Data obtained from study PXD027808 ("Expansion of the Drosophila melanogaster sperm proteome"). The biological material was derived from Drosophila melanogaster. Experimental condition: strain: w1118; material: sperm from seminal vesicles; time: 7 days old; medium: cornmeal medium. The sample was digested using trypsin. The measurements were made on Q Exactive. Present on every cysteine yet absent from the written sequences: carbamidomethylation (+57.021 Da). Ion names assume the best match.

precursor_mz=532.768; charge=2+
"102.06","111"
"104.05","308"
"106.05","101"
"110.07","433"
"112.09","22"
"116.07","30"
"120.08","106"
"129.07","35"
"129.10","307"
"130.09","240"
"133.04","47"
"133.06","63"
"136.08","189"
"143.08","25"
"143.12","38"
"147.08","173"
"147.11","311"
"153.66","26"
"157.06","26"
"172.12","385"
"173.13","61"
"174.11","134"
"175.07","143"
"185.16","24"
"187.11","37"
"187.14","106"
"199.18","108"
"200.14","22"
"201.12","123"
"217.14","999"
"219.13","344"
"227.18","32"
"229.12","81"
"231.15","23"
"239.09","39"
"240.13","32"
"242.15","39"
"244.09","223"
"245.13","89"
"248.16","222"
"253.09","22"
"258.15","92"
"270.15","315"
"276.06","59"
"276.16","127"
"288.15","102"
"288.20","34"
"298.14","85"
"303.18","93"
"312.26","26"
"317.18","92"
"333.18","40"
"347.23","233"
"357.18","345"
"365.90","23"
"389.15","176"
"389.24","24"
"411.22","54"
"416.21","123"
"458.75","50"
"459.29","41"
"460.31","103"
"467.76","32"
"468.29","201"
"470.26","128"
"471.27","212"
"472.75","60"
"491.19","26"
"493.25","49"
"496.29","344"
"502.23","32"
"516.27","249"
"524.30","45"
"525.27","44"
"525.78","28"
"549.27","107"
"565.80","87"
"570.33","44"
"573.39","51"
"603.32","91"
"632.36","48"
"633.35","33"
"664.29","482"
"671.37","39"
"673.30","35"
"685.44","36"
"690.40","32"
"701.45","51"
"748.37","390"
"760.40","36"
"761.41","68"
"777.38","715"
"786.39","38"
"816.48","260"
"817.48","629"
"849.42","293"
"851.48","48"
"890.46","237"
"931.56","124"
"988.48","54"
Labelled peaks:
  147.11 y1
  276.16 y2
  389.24 y3
  549.27 y4
  664.29 y5
  777.38 y6
  890.46 y7
  175.07 b2
  288.15 b3
  516.27 b5
  129.10 y1-H2O
  130.09 y1-NH3
  258.15 y2-H2O
  157.06 b2-H2O
  270.15 b3-H2O
  147.08 a2
  389.15 internal LDC
  502.23 internal ILDC
  102.06 imm E
  133.04 imm C(cam)
Match: SSILDCIEK
Confidence: 99%
Theoretical neutral mass: 1063.5220 Da
Bond coverage: 7 of 8